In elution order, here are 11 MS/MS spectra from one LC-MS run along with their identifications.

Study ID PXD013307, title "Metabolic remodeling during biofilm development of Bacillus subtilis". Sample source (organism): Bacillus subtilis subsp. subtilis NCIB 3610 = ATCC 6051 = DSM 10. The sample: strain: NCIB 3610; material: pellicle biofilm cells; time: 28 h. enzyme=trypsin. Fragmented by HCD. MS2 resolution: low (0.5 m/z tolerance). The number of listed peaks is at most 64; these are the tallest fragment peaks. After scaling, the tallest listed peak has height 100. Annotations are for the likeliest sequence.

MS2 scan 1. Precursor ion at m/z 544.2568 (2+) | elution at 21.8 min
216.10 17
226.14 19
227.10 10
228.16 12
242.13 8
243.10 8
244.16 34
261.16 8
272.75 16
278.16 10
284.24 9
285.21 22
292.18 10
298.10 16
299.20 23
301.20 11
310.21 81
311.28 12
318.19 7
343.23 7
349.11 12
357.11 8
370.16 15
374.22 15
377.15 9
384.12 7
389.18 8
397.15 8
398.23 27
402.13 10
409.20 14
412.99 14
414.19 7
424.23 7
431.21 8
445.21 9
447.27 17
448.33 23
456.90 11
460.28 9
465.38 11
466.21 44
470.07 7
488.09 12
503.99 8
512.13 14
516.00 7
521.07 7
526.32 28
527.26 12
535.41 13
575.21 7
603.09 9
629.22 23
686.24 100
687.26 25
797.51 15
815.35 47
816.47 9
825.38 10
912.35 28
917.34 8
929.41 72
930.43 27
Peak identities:
* 292.18 = y2-H2O
* 310.21 = y2
* 374.22 = a4
* 384.12 = b4-H2O
* 402.13 = b4
* 409.20 = y3
* 431.21 = a5
* 465.38 = y8 2+
* 466.21 = y4
* 535.41 = parent-H2O 2+
* 629.22 = y5
* 686.24 = y6
* 687.26 = y6 isotope
* 815.35 = y7
* 816.47 = y7 isotope
* 912.35 = y8-NH3
* 929.41 = y8
* 930.43 = y8 isotope
Candidate: SANEGYGVYK
Assignment confidence: 0.99
Mods: none
Theoretical neutral mass: 1086.4982 Da
Precursor mass error: +0.8 ppm
Bonds covered: 7 of 9
From protein: Trifunctional nucleotide phosphoesterase protein YfkN (yfkN, O34313)
Location: 641-650
Species: Bacillus subtilis
Precursor neutral mass: 1086.499 Da
Order taken from the database: S1-A2, Y9-K10

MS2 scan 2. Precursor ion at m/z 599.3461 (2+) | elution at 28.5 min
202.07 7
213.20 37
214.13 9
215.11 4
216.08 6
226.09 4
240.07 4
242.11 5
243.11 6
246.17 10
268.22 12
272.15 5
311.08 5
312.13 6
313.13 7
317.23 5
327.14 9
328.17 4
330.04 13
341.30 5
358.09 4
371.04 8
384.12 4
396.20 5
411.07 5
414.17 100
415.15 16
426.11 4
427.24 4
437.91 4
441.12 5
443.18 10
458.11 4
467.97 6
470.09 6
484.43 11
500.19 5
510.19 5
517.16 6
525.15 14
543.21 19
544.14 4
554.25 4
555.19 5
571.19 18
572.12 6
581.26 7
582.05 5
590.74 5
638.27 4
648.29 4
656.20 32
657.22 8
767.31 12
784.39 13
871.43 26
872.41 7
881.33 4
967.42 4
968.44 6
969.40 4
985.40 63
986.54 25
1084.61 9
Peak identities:
* 213.20 = b2
* 246.17 = y2
* 272.15 = y5 2+
* 317.23 = y3
* 327.14 = b3
* 414.17 = y4 or b4
* 484.43 = y9-H2O 2+
* 525.15 = b5-NH3 or y5-H2O
* 543.21 = y5
* 544.14 = y5 isotope
* 656.20 = y6
* 657.22 = y6 isotope
* 767.31 = b7-NH3
* 784.39 = y7 or b7
* 871.43 = y8
* 872.41 = y8 isotope
* 881.33 = b8
* 967.42 = y9-H2O
* 968.44 = y9-NH3
* 969.40 = y9-NH3 isotope
* 985.40 = y9
* 986.54 = y9 isotope
* 1084.61 = y10
Candidate: IVNSQLEPAVK
Assignment confidence: 0.99
Mods: none
Theoretical neutral mass: 1196.6765 Da
Precursor mass error: +1.0 ppm
Bonds covered: 7 of 10
From protein: Uncharacterized protein YoyC (yoyC, O68260)
Location: 60-70
Species: Bacillus subtilis
Precursor neutral mass: 1196.678 Da
Order taken from the database: S4-Q5, E7-P8, V10-K11

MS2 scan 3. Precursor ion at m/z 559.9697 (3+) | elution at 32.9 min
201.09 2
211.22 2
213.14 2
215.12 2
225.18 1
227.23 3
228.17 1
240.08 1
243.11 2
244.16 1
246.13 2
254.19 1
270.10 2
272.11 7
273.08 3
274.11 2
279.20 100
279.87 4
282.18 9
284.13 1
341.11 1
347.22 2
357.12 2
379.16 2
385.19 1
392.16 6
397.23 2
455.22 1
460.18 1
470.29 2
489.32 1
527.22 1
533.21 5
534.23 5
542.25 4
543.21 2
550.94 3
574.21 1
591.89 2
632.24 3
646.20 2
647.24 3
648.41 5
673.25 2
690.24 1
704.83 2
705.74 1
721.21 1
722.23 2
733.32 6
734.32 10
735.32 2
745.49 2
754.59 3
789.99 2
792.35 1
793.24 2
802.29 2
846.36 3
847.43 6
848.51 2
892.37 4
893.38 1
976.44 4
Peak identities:
* 279.87 = y5 2+
* 648.41 = y11 2+
* 704.83 = y12 2+
* 754.59 = y13 2+
* 789.99 = y14 2+
* 802.29 = y7
Candidate: VAVILENHEDQALAR
Assignment confidence: 0.90
Mods: none
Theoretical neutral mass: 1676.8846 Da
Precursor mass error: +1.6 ppm
Bonds covered: 6 of 14
From protein: Sensor histidine kinase ResE (resE, P35164)
Location: 53-67
Species: Bacillus subtilis
Precursor neutral mass: 1676.887 Da
Order taken from the database: L5-H8, E9-D10, Q11-R15

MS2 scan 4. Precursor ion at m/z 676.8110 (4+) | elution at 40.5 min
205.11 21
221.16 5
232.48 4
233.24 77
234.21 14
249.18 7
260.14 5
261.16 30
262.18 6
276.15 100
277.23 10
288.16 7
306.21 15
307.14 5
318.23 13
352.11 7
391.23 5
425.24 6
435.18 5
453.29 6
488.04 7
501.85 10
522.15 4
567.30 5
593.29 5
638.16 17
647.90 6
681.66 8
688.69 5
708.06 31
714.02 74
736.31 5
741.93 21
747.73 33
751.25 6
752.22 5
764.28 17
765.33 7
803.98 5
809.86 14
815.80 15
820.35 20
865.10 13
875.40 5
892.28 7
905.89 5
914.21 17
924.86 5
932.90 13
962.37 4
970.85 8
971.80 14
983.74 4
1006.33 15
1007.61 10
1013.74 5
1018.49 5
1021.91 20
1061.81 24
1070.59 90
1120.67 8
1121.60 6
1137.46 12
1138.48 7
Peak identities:
* 233.24 = a2
* 261.16 = b2
* 276.15 = y2
* 318.23 = b3
* 391.23 = y3
* 522.15 = y4
* 593.29 = y5
* 714.02 = y19 3+
* 747.73 = y20 3+
* 751.25 = y13 2+
* 764.28 = y7
* 765.33 = y7 isotope
* 820.35 = y14 2+
* 875.40 = y8-NH3
* 892.28 = y8
* 914.21 = y16 2+
* 1006.33 = y9
* 1021.91 = y18 2+
* 1120.67 = y20 2+
* 1137.46 = y10
* 1138.48 = y10 isotope
Candidate: IFGFTPTNGMHNIHMNQGNAMDTR
Assignment confidence: 0.99
Mods: none
Theoretical neutral mass: 2703.2104 Da
Precursor mass error: +1.6 ppm
Bonds covered: 16 of 23
From protein: Uncharacterized protein YukJ (yukJ, C0SPB1)
Location: 150-173
Species: Bacillus subtilis
Precursor neutral mass: 2703.215 Da
Order taken from the database: I1-F2, T7-N8, G9-M10, N12-H14, G18-N19, T23-R24

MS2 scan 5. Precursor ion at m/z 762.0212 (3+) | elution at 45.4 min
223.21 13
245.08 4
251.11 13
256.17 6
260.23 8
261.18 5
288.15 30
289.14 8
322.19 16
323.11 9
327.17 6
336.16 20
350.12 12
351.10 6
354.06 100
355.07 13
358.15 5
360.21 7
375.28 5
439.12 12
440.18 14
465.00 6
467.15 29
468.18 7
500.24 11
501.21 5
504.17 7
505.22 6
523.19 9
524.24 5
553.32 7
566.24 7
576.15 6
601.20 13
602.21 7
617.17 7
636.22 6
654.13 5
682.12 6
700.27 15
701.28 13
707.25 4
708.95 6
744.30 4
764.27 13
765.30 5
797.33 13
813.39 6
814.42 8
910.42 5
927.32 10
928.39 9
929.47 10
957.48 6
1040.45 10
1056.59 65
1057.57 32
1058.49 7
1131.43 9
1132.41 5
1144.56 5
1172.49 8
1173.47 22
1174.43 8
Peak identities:
* 223.21 = b5 2+
* 245.08 = a3
* 354.06 = y6 2+
* 566.24 = b12 2+
* 576.15 = y5
* 601.20 = a7
* 707.25 = y6
* 764.27 = y7
* 765.30 = y7 isotope
* 813.39 = b9-H2O
* 814.42 = b9-NH3
* 927.32 = y8
* 929.47 = b10-NH3
* 1040.45 = y9
* 1131.43 = b12
* 1132.41 = b12 isotope
Candidate: SGQGDALTTDNAILYGMADENK
Assignment confidence: 0.90
Mods: none
Theoretical neutral mass: 2283.0325 Da
Precursor mass error: +4.1 ppm
Bonds covered: 7 of 21
From protein: ABC transporter glutamine-binding protein GlnH (glnH, O34563)
Location: 196-217
Species: Bacillus subtilis
Precursor neutral mass: 2283.042 Da
Order taken from the database: S1-D5, A6-A12, A18-K22

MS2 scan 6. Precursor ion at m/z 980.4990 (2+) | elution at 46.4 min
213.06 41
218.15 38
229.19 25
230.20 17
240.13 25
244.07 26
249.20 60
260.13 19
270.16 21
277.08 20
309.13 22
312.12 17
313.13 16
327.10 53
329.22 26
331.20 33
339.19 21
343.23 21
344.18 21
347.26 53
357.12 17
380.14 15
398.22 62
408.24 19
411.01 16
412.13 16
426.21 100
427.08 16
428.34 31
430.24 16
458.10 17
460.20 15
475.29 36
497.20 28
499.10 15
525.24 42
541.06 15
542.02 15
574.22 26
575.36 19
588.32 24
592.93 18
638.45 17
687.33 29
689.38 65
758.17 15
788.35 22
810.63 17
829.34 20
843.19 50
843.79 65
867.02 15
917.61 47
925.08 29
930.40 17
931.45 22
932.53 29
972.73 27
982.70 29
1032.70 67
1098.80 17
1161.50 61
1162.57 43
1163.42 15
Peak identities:
* 218.15 = y2
* 229.19 = b2
* 331.20 = y3
* 343.23 = b3
* 412.13 = b4-H2O
* 430.24 = b4
* 460.20 = y4
* 574.22 = y5
* 687.33 = b6 or y6
* 829.34 = y8
* 930.40 = y9
Candidate: IDNSEKDDITAAINELAK
Assignment confidence: 0.90
Mods: none
Theoretical neutral mass: 1958.9797 Da
Precursor mass error: +1.9 ppm
Bonds covered: 9 of 17
From protein: Spore germination protein GerM (gerM, P39072)
Location: 247-264
Species: Bacillus subtilis
Precursor neutral mass: 1958.983 Da
Order taken from the database: I1-D2, E5-I9, A11-I13, A17-K18

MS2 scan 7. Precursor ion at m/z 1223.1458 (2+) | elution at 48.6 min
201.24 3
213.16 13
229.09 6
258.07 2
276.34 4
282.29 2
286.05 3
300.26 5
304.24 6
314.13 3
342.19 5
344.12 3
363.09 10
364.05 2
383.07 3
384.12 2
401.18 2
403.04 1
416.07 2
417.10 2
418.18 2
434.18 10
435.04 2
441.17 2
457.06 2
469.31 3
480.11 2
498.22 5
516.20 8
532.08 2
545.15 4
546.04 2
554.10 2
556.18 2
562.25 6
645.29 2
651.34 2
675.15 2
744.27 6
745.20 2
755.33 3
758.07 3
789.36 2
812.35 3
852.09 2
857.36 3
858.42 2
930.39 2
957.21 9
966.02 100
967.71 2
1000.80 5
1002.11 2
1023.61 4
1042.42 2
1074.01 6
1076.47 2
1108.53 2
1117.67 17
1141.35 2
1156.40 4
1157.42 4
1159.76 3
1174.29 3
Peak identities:
* 213.16 = b2
* 300.26 = b3
* 363.09 = y3
* 364.05 = y3 isotope
* 383.07 = b4-H2O
* 401.18 = b4
* 417.10 = y4-NH3
* 434.18 = y4
* 435.04 = y4 isotope
* 498.22 = b5-H2O
* 516.20 = b5
* 545.15 = y5-NH3
* 546.04 = y5-NH3 isotope
* 562.25 = y5
* 675.15 = y6
* 744.27 = b7
* 745.20 = b7 isotope
* 789.36 = y7
* 857.36 = b8
* 858.42 = b8 isotope
* 1156.40 = y10
Candidate: VISTDPMIFATIRPNNIQASEK
Assignment confidence: 0.99
Mods: none
Theoretical neutral mass: 2444.2733 Da
Precursor mass error: +1.5 ppm
Bonds covered: 12 of 21
From protein: Electron transfer flavoprotein subunit alpha (etfA, P94551)
Location: 144-165
Species: Bacillus subtilis
Precursor neutral mass: 2444.277 Da
Order taken from the database: V1-I2, P6-M7, F9-I12, R13-N15, S20-K22

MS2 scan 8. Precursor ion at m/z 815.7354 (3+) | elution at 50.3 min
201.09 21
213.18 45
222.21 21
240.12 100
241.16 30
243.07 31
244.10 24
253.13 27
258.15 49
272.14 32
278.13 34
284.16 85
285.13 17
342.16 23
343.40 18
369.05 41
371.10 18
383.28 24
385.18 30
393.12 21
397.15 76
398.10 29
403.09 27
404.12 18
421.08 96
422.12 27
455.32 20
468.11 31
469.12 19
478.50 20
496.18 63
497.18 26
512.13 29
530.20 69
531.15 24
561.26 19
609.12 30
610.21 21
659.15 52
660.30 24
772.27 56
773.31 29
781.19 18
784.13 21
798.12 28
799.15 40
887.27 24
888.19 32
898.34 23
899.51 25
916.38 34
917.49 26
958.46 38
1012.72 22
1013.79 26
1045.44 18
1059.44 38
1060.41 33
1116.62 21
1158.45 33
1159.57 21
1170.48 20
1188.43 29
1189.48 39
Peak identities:
* 258.15 = b2
* 278.13 = y2
* 393.12 = y3
* 397.15 = y10 3+
* 403.09 = b3-H2O
* 421.08 = b3
* 422.12 = b3 isotope
* 512.13 = y4-H2O
* 530.20 = y4
* 531.15 = y4 isotope
* 659.15 = y5
* 660.30 = y5 isotope
* 772.27 = y6
* 773.31 = y6 isotope
* 887.27 = y7
* 916.38 = b8
* 958.46 = y8 or b17 2+
* 1059.44 = y9
* 1158.45 = y20 2+ or b10
* 1170.48 = y10-H2O
* 1188.43 = y10
Candidate: EKYPDALVIEVETADLEHDMK
Assignment confidence: 0.99
Mods: none
Theoretical neutral mass: 2444.1781 Da
Precursor mass error: +2.6 ppm
Bonds covered: 11 of 20
From protein: Regulator of sigma-W protease RasP (rasP, O31754)
Location: 104-124
Species: Bacillus subtilis
Precursor neutral mass: 2444.184 Da
Order taken from the database: E1-K2, P4-V8, I9-V11, T13-A14, M20-K21

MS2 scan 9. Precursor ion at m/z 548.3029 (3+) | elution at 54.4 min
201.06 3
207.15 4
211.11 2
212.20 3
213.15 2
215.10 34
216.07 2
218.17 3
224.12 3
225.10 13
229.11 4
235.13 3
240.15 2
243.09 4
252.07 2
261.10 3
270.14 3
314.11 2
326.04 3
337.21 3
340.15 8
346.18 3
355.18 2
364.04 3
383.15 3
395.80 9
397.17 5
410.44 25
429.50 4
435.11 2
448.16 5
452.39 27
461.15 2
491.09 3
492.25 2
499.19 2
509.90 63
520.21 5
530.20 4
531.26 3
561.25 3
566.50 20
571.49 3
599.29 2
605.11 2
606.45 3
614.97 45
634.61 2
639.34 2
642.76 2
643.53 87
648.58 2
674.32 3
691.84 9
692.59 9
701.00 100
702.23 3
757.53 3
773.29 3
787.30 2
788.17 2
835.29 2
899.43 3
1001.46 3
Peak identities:
* 215.10 = a2
* 225.10 = b2-H2O
* 243.09 = b2
* 395.80 = y6 2+
* 397.17 = b4-H2O
* 410.44 = y10 3+
* 452.39 = y7 2+
* 509.90 = y8 2+
* 566.50 = y9 2+
* 614.97 = y10 2+
* 643.53 = y11 2+
* 691.84 = y12-H2O 2+
* 701.00 = y12 2+
* 757.53 = y13 2+
Candidate: EIDGPIDIVNVFRR
Assignment confidence: 0.99
Mods: none
Theoretical neutral mass: 1641.8839 Da
Precursor mass error: +1.8 ppm
Bonds covered: 8 of 13
From protein: Uncharacterized protein YneT (yneT, Q45065)
Location: 67-80
Species: Bacillus subtilis
Precursor neutral mass: 1641.887 Da
Order taken from the database: V9-R14

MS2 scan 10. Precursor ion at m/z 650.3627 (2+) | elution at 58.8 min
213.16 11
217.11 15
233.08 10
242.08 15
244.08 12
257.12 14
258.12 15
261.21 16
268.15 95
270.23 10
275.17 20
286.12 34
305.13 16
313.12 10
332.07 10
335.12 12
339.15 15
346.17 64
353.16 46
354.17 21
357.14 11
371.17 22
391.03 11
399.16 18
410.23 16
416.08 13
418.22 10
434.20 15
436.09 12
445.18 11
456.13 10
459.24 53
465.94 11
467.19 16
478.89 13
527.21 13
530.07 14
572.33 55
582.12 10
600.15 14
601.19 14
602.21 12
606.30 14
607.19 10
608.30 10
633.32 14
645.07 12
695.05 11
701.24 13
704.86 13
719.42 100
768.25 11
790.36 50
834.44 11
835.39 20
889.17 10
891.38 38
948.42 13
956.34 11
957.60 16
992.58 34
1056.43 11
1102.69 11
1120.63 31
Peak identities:
* 217.11 = y2-NH3
* 335.12 = y3 or b3-H2O
* 353.16 = b3
* 606.30 = y6
* 719.42 = y7
* 834.44 = y8 or b8-H2O
* 835.39 = b8-NH3
* 948.42 = b9-NH3
Candidate: (pyro)-QLQLDLSALTSK
Assignment confidence: 0.90
Mods: cyclisation to pyroglutamate on the N-terminus
Theoretical neutral mass: 1298.7082 Da
Precursor mass error: +2.0 ppm
Bonds covered: 3 of 11
From protein: Putative amidohydrolase YtcJ (ytcJ, O34355)
Location: 76-87
Species: Bacillus subtilis
Precursor neutral mass: 1298.711 Da
Order taken from the database: Q1-Q3, L4-D5, S7-K12

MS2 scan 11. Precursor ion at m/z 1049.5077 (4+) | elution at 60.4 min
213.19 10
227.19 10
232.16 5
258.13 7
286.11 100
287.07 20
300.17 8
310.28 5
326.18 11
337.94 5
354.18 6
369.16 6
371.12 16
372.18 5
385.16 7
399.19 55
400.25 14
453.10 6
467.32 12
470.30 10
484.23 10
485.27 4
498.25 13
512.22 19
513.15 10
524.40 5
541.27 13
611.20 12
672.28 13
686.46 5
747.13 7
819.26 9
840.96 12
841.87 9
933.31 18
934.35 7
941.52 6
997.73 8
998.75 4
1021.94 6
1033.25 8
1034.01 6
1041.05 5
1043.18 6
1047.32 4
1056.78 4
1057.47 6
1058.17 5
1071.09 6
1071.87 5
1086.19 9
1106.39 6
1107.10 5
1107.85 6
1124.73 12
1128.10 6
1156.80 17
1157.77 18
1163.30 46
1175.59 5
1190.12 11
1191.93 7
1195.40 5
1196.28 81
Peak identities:
* 232.16 = y2
* 258.13 = a3
* 286.11 = b3
* 369.16 = y3
* 371.12 = a4
* 399.19 = b4
* 400.25 = b4 isotope
* 467.32 = y8 2+
* 470.30 = y4
* 484.23 = a5
* 512.22 = b5
* 541.27 = y5
* 611.20 = b6
* 672.28 = y6
* 686.46 = y12 2+
* 819.26 = y7
* 840.96 = y15 2+
* 933.31 = y8
* 934.35 = y8 isotope
* 1086.19 = y29 3+
Candidate: GEVIIVVDDEDRENEGDFVALAEHATPEVINFMATHGR
Assignment confidence: 0.90
Mods: none
Theoretical neutral mass: 4193.9964 Da
Precursor mass error: +1.3 ppm
Bonds covered: 14 of 37
From protein: Riboflavin biosynthesis protein RibBA (ribBA, P17620)
Location: 15-52
Species: Bacillus subtilis
Precursor neutral mass: 4194.002 Da
Order taken from the database: G1-V3, V7-D9, E10-E23, H24-T26, P27-I30, G37-R38